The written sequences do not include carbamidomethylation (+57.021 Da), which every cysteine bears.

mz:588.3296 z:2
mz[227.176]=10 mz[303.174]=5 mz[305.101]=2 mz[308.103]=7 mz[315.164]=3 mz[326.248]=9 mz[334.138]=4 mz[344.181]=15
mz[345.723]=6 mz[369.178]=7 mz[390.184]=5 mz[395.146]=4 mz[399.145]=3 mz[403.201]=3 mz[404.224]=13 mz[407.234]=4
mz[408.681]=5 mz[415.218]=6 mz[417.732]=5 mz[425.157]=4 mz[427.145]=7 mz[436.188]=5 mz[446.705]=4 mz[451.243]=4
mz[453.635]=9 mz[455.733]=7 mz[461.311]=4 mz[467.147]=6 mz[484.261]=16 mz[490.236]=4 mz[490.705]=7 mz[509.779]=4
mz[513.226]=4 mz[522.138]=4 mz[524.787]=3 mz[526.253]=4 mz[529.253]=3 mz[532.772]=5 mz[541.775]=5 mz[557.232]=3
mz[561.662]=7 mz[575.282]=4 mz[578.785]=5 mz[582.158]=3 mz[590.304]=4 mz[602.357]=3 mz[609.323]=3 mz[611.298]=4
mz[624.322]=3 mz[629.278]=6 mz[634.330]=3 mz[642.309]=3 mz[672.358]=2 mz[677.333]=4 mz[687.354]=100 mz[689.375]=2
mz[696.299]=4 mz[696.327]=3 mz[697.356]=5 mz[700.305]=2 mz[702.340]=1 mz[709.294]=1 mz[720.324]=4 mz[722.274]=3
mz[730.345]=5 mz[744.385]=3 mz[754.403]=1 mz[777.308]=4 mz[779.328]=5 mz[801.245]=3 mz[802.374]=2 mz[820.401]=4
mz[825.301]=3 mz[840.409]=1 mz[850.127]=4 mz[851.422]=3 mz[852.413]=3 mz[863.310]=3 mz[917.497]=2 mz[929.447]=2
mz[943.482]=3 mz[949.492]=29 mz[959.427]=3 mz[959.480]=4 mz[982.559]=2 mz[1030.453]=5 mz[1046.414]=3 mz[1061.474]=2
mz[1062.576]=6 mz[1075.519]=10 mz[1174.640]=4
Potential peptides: {"LIVYPWTQR": "confident"}
Elemental formula: C57H86N14O13
Cleavages seen: 7 of 8
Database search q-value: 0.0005
Termini: one end was not made by the enzyme
Residues whose order the peaks leave open: Q8-R9
Ions assigned: [(227.18, "b2"), (303.17, "y2"), (326.25, "b3"), (344.18, "y5²⁺"), (404.22, "y3"), (590.30, "y4"), (687.35, "y5"), (949.49, "y7"), (1062.58, "y8")]

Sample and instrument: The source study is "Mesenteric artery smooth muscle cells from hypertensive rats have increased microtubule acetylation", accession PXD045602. The sample material stems from Rattus norvegicus. Experimental condition: material: mesenteric artery; extract: anti-acetylated tubulin immunoprecipitation, trypsin and Glu-C digest. The sample was digested using trypsin. MS used: timsTOF Pro. Fragments with a clear isotope pattern were recalculated as singly charged ions.